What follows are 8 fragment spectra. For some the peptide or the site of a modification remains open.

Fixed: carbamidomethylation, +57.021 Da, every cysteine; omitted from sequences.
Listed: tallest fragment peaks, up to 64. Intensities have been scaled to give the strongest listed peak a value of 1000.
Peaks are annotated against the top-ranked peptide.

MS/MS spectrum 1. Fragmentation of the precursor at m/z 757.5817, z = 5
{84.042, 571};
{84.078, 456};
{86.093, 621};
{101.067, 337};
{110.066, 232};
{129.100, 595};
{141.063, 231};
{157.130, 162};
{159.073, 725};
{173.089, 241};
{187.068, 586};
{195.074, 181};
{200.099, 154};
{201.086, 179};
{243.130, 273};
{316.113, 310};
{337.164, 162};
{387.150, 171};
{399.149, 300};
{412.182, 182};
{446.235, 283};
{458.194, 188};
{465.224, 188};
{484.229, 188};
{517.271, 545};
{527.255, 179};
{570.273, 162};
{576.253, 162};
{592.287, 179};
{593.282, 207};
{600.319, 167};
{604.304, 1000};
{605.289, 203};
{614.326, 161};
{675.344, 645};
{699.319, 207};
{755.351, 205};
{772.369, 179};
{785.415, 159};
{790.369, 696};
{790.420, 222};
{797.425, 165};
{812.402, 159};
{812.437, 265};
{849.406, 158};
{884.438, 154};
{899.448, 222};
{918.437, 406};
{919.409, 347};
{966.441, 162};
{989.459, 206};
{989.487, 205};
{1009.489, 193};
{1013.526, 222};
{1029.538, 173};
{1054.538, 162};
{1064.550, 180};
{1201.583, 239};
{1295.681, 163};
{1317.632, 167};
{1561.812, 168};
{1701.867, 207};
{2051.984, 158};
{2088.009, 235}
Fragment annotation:
86.093 → immonium L/I
101.067 → y2-NH3++
337.164 → QHA internal
446.235 → y4+
465.224 → QQHA internal
517.271 → y5+
604.304 → y6+
675.344 → y7+
699.319 → b6-H2O+
772.369 → y8-H2O+
790.369 → y8+
918.437 → y10+
989.459 → y11+
Top candidate: M[Oxidation]QELAQVSQKLMEIAQQQHAQQQTAGADASANNAK as its M+1 isotope
Confidence: 0.25
Could also be: MQELAQVSQKLM[Oxidation]EIAQQQHAQQQTAGADASANNAK as its M+1 isotope (0.25)
Positional isomers that this scan does not fully resolve.

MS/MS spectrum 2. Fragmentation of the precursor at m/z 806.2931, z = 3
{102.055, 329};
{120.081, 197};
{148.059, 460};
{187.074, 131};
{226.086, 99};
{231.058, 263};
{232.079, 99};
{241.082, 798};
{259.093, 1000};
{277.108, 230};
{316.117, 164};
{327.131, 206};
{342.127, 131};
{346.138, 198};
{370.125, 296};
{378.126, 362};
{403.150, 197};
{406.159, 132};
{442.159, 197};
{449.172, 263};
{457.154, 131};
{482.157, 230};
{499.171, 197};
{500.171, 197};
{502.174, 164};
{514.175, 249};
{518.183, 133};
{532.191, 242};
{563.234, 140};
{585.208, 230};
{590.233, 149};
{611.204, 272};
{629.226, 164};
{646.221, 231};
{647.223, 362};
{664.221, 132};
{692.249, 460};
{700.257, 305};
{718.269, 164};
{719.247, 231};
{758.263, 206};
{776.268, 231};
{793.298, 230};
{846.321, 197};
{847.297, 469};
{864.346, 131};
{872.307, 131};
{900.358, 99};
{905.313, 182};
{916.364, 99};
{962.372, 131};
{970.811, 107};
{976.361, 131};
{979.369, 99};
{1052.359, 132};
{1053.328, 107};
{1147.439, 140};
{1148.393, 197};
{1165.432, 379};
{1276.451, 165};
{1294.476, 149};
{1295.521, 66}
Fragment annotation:
102.055 → immonium E
120.081 → immonium F
148.059 → y1+
231.058 → b2+
259.093 → y2-H2O+
277.108 → y2+
316.117 → DAE internal
378.126 → b3+
403.150 → TADD internal
449.172 → b4+
646.221 → y5-H2O+
664.221 → y5+
692.249 → b6+
776.268 → b7-NH3+
793.298 → b7+
846.321 → b8-H2O+
847.297 → b8-NH3+
864.346 → b8+
979.369 → b9+
1052.359 → y9+
1147.439 → b11-H2O+
1148.393 → b11-NH3+
1165.432 → b11+
1276.451 → b12-H2O+
1294.476 → b12+
Top candidate: DDFANETADDAEAGDSEEEEEE
Confidence: 0.99

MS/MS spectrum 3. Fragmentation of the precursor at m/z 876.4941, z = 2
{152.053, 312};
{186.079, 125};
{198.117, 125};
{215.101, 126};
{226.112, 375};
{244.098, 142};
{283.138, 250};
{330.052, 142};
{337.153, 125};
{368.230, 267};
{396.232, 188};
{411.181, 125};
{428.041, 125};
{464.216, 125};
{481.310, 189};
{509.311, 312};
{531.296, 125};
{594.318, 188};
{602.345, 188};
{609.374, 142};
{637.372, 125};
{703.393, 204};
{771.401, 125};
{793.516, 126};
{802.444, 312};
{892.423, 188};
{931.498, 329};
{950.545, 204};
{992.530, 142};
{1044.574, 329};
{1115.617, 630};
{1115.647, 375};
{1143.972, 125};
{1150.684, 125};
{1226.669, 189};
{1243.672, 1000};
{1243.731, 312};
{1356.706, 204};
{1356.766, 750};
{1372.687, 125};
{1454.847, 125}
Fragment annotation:
283.138 → b3+
368.230 → a4+
396.232 → b4+
509.311 → b5+
531.296 → y5+
609.374 → a6+
637.372 → b6+
703.393 → y7+
802.444 → y8+
931.498 → y9+
950.545 → b9+
1044.574 → y10+
1115.617 → y11+
1226.669 → y12-NH3+
1243.672 → y12+
1356.766 → y13+
Top candidate: PQGIIQAIEVTAEGIGR
Confidence: 0.99

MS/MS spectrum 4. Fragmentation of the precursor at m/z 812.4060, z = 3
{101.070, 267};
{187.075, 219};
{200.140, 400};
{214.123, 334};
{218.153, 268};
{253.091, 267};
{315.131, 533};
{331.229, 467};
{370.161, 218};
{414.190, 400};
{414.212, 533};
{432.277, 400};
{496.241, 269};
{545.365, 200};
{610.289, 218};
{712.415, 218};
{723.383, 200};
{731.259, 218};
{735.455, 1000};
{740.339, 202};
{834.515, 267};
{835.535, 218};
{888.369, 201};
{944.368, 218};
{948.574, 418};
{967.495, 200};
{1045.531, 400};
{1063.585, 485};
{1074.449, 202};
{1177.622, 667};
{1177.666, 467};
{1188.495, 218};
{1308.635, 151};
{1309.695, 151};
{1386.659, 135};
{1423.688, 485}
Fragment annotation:
101.070 → immonium Q
187.075 → b2+
200.140 → y2-H2O+
218.153 → y2+
315.131 → b3+
331.229 → y3+
414.190 → b4+
432.277 → y4+
496.241 → b5-NH3+
545.365 → y5+
610.289 → b6-NH3+
834.515 → y7+
1063.585 → y9+
1177.622 → y10+
1423.688 → y12+
Top candidate: GEQVVNIGSQDMNDNVW[Trp->Kynurenin]LTLAK
Confidence: 0.85

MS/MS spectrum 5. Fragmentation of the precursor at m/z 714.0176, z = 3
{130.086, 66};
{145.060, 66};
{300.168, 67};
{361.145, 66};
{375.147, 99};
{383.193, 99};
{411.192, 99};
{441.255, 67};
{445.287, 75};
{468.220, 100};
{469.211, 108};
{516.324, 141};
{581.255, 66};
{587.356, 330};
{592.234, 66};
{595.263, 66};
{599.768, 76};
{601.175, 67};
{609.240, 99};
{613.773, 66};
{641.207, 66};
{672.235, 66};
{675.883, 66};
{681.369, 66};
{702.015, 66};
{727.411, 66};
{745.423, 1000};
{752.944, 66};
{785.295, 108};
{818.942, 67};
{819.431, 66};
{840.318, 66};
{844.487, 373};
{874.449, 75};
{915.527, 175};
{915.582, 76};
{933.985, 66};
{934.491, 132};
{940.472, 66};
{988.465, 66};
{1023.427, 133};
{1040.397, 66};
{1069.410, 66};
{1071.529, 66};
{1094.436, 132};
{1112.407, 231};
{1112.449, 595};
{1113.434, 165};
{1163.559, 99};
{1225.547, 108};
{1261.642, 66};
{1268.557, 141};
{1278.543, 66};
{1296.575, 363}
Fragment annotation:
130.086 → y1-NH3+
145.060 → b2+
375.147 → b4+
445.287 → y4+
516.324 → y5+
587.356 → y6+
641.207 → b6+
727.411 → y8-H2O+
745.423 → y8+
818.942 → y17++
844.487 → y9+
874.449 → y18-H2O++
915.527 → y10+
933.985 → y19++
934.491 → y19++ 13C
1094.436 → b11-H2O+
1112.449 → b11+
1225.547 → b12+
1278.543 → b13-H2O+
1296.575 → b13+
Top candidate: SGETEDATIADLAVGTAAGQIK plus a sodium ion in place of a proton (+21.982 Da), site not determined
Confidence: 0.90

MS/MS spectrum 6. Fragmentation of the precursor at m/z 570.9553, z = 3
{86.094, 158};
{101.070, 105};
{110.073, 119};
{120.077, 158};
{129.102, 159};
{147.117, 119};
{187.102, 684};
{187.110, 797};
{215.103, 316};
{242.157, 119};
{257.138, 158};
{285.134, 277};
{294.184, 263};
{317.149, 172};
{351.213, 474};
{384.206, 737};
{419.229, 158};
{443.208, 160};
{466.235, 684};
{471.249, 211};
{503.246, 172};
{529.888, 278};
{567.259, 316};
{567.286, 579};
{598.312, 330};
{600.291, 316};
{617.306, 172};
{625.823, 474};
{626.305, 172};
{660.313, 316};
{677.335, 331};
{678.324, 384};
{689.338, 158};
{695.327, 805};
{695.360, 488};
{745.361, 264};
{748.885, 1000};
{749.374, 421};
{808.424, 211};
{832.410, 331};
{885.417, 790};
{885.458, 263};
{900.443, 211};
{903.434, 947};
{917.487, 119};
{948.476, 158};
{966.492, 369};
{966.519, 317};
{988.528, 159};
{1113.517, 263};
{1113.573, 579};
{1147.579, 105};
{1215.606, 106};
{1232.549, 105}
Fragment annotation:
86.094 → immonium L/I
101.070 → immonium Q
110.073 → immonium H
129.102 → y1-H2O+
187.110 → a2+
215.103 → b2+
285.134 → HF internal
294.184 → y2+
384.206 → FVH internal
419.229 → FSAI internal
443.208 → b8-H2O++
466.235 → y4+
567.286 → y5+
598.312 → b5+
617.306 → y11-NH3++
625.823 → y11++
677.335 → y6-H2O+
678.324 → y6-NH3+
695.327 → y6+
745.361 → b6+
748.885 → y13++
808.424 → y7+
832.410 → b7+
885.417 → b8-H2O+
903.434 → b8+
948.476 → y9-H2O+
966.492 → y9+
1113.573 → y10+
Top candidate: DVFVHFSAIQTN[Deamidated]GFK
Confidence: 0.95

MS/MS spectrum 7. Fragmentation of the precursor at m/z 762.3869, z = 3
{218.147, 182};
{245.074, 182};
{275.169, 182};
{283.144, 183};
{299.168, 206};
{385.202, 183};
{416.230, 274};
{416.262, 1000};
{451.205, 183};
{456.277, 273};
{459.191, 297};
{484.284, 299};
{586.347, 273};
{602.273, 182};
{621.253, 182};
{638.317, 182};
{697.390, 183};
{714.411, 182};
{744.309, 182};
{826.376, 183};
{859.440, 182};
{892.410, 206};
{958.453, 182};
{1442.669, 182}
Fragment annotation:
218.147 → y2+
299.168 → QGL internal
385.202 → b4+
586.347 → y6+
697.390 → y7-NH3+
714.411 → y7+
892.410 → y16-H2O++
1442.669 → b13+
Top candidate: N[Deamidated]GVLVFTGDYFLDEQGLPTAK
Confidence: 0.80

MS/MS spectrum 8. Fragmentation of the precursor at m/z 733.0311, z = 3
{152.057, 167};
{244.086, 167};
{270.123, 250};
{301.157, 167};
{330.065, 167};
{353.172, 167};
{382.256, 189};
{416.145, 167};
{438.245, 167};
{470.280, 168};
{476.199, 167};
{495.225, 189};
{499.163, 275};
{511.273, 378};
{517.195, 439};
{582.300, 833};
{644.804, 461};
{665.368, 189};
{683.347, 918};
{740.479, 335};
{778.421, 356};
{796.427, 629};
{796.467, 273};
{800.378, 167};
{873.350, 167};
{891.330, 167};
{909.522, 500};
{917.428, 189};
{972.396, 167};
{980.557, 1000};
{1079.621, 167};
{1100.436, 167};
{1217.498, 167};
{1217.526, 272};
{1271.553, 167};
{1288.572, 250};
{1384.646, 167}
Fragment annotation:
270.123 → y2+
416.145 → b4+
517.195 → b5+
582.300 → y5+
683.347 → y6+
778.421 → y7-H2O+
796.427 → y7+
891.330 → b9+
909.522 → y8+
972.396 → b10-H2O+
980.557 → y9+
1079.621 → y10+
1100.436 → b11-H2O+
1217.526 → b12+
1271.553 → b13-NH3+
1288.572 → b13+
1384.646 → b14-NH3+
Top candidate: DANDTGSTEVQVALLTAQINH
Confidence: 0.99

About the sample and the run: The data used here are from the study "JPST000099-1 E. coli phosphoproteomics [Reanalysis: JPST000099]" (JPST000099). The sample analysed here came from Escherichia coli. Digestion: trypsin. Run on TripleTOF 5600.